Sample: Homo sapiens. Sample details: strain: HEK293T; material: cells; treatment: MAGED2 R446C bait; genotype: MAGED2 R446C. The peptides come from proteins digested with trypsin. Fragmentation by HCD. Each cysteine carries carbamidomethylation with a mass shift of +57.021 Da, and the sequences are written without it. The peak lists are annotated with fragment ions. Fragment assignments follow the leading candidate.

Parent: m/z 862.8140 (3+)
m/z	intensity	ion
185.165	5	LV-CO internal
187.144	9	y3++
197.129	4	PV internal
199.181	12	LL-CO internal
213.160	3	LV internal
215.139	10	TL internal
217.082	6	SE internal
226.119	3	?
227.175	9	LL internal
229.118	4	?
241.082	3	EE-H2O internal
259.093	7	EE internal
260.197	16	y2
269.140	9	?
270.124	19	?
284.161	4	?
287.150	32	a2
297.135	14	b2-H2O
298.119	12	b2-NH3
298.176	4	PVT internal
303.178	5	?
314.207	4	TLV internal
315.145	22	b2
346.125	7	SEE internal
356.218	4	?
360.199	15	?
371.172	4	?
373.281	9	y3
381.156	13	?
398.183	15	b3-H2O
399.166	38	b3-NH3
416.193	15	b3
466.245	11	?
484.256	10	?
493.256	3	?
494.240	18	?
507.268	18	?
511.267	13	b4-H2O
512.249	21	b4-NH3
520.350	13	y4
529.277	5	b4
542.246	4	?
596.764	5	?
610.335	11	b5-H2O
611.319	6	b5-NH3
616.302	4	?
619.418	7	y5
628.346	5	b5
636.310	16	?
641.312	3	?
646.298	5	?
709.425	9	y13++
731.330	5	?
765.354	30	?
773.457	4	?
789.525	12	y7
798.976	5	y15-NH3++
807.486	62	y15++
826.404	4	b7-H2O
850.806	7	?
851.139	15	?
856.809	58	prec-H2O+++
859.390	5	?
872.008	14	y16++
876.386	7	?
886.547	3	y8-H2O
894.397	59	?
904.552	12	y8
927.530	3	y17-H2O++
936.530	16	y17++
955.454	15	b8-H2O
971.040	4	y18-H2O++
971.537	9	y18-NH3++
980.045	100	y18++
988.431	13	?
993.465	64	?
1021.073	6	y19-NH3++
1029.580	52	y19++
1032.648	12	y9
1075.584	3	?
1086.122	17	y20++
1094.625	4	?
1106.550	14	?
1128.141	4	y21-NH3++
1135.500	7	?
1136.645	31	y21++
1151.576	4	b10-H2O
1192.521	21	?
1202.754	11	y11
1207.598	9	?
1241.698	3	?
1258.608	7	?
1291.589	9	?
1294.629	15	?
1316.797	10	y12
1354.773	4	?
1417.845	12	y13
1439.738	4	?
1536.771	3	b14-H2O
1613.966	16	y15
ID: QWTLVSEEPVTNGLKDGIVFLLK (0.99)
Chemical formula: C120H192N28O35 | Precursor mass error: +3.7 ppm | Taxon: Homo sapiens | Measured neutral mass: 2585.420 Da